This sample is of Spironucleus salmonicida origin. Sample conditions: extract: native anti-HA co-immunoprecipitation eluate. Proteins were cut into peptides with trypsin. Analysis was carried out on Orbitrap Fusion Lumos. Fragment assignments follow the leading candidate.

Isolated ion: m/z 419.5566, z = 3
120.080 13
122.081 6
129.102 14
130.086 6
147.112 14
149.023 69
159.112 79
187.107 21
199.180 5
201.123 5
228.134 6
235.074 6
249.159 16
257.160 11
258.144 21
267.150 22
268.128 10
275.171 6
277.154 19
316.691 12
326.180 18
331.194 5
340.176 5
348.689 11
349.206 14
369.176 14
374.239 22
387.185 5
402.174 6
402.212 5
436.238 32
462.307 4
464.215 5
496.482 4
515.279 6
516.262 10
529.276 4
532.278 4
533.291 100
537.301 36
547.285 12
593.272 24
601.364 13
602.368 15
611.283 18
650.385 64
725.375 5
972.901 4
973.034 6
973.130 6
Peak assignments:
immonium F 120.080
y1-H2O 129.102
y1-NH3 130.086
y1 147.112
b2 235.074
y5-H2O 2+ 258.144
y5 2+ 267.150
y3-H2O 331.194
y3 349.206
internal PSTT 387.185
b7-H2O 2+ 402.212
y4 436.238
b4 464.215
y5-H2O 515.279
y5-NH3 516.262
y5 533.291
b5-CH4SO 547.285
b5-H2O 593.272
b5 611.283
Best hit: SM[Oxidation]KTFIPSTTK, probability 0.99
Mods: oxidation on M2 | Calculated mass: 1255.6482 Da | Measured neutral mass: 1255.648 Da | Order taken from the database: S1-M2, K3-T4